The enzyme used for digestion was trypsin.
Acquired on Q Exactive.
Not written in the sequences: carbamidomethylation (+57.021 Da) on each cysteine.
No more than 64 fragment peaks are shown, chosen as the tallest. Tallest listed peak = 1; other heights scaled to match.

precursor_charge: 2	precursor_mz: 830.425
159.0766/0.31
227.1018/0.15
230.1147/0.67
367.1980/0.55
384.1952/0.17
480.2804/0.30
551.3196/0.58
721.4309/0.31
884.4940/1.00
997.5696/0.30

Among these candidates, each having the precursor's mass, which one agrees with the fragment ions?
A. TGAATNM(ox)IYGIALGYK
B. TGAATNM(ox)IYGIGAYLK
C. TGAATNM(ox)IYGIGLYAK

Candidate A. Compare the matched b and y ions: 8 for A, 6 for B and 6 for C.

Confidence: 99%
Identified fragments:
367.1980  y3
480.2804  y4
551.3196  y5
721.4309  y7
884.4940  y8
997.5696  y9
159.0766  b2
230.1147  b3
384.1952  b5-H2O